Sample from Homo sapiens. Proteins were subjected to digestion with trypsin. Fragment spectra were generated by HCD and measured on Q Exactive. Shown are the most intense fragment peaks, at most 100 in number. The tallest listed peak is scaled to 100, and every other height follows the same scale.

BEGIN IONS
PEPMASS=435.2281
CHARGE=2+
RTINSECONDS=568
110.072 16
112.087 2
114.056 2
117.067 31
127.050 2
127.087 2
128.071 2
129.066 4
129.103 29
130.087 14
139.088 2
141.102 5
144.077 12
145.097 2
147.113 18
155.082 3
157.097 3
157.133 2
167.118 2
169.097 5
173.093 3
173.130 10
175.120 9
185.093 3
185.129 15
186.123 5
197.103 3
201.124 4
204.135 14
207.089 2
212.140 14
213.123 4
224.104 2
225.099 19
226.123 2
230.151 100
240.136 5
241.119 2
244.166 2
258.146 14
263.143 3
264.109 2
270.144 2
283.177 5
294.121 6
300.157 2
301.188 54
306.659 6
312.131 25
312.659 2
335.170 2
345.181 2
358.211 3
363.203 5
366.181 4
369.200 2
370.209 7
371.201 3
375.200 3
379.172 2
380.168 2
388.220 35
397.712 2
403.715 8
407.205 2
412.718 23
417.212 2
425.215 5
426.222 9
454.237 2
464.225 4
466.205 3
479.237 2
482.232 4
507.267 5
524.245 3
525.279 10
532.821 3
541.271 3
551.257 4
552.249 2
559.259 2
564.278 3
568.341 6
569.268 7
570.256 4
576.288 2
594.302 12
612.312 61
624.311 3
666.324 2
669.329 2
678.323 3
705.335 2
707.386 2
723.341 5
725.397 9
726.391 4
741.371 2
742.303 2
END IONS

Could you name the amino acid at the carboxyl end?
Lysine, written K.

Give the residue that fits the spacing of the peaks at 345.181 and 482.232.
Spacing 137.051 -> histidine (H), residue mass 137.059.

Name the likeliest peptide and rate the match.
(+57.02)-SLSHSPGK
Probability correct: 90%

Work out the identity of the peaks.
m/z 147.113: y1
m/z 204.135: y2
m/z 301.188: y3
m/z 388.220: y4
m/z 525.279: y5
m/z 263.143: y5²⁺
m/z 612.312: y6
m/z 306.659: y6²⁺
m/z 725.397: y7
m/z 363.203: y7²⁺
m/z 258.146: b2
m/z 345.181: b3
m/z 482.232: b4
m/z 569.268: b5
m/z 666.324: b6
m/z 723.341: b7
m/z 129.103: y1-H2O
m/z 130.087: y1-NH3
m/z 186.123: y2-H2O
m/z 283.177: y3-H2O
m/z 370.209: y4-H2O
m/z 507.267: y5-H2O
m/z 594.302: y6-H2O
m/z 707.386: y7-H2O
m/z 240.136: b2-H2O
m/z 464.225: b4-H2O
m/z 551.257: b5-H2O
m/z 705.335: b7-H2O
m/z 117.067: a1
m/z 230.151: a2
m/z 541.271: a5
m/z 426.222: precursor-H2O²⁺
m/z 127.087: PG-CO internal
m/z 155.082: PG internal
m/z 157.097: SP-CO internal
m/z 173.130: LS-CO internal
m/z 185.093: SP internal
m/z 197.103: SH-CO internal
m/z 201.124: LS internal
m/z 207.089: SH-H2O internal
m/z 225.099: SH internal
m/z 294.121: SHS-H2O internal
m/z 312.131: SHS internal
m/z 379.172: HSPG internal
m/z 425.215: LSHS internal
m/z 110.072: Imm-H